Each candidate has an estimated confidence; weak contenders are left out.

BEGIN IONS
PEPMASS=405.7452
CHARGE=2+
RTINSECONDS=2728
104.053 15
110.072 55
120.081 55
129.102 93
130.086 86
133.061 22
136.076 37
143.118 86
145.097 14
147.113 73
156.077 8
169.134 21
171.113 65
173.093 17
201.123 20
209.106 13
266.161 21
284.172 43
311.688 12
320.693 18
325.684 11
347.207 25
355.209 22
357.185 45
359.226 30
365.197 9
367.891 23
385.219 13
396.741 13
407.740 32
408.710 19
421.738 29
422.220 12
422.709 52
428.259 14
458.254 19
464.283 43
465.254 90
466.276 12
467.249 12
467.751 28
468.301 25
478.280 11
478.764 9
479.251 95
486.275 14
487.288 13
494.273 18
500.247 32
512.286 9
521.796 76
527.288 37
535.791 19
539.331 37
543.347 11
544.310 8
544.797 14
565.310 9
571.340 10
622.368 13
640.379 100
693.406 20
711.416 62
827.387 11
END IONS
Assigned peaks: 147.113 y1, 284.172 y2, 355.209 y3, 539.331 y5, 640.379 y6, 320.693 y6^2, 711.416 y7, 171.113 b2, 129.102 y1-H2O, 130.086 y1-NH3, 266.161 y2-H2O, 622.368 y6-H2O, 311.688 y6-H2O^2, 693.406 y7-H2O, 347.207 y7-H2O^2, 143.118 a2, 396.741 precursor-H2O^2, 110.072 H immonium
Likeliest peptide: VATALAHK
How sure: 99%
Also possible: none in contention
PTMs: none
Calculated mass: 809.4759 Da
Precursor error: -0.1 ppm
Bond coverage: 6 of 7
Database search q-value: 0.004
Measured neutral mass: 809.476 Da

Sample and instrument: The sample derives from Mus musculus. Conditions of this sample: strain: C57BL/10J; extract: SDS lysate, MED FASP LysC and trypsin digest. Proteins were digested with trypsin. Setup: Q Exactive HF, HCD.